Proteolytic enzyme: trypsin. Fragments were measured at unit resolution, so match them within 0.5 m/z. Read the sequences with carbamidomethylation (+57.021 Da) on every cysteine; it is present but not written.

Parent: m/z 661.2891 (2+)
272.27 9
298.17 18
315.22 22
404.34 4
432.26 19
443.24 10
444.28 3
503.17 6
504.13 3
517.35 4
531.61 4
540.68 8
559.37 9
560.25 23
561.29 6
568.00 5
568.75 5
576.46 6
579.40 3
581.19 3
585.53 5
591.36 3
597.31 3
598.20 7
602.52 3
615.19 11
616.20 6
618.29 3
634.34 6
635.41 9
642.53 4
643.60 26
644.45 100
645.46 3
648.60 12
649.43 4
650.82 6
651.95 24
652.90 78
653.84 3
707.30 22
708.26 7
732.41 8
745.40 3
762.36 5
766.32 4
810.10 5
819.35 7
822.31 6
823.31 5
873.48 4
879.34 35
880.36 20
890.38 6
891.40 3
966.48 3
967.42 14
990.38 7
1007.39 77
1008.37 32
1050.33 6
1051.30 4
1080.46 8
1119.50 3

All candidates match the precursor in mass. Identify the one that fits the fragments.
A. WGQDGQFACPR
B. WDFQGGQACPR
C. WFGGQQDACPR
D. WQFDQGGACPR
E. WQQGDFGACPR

Pick E, WQQGDFGACPR. b and y ions with a match: 7 for A, 10 for B, 9 for C, 13 for D and 17 for E.

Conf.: 99%
Matched peaks:
y2 272.27
b2-NH3 298.17
b2 315.22
y3 432.26
b3 443.24
b3 isotope 444.28
y4 503.17
y10-H2O++ 559.37
y5 560.25
y5 isotope 561.29
b5-H2O 597.31
b5-NH3 598.20
b5 615.19
b5 isotope 616.20
y6 707.30
y6 isotope 708.26
b6 762.36
b7 819.35
y7 822.31
y8 879.34
y8 isotope 880.36
b8 890.38
b8 isotope 891.40
y9-NH3 990.38
y9 1007.39
y9 isotope 1008.37
b9 1050.33
b9 isotope 1051.30
a10 1119.50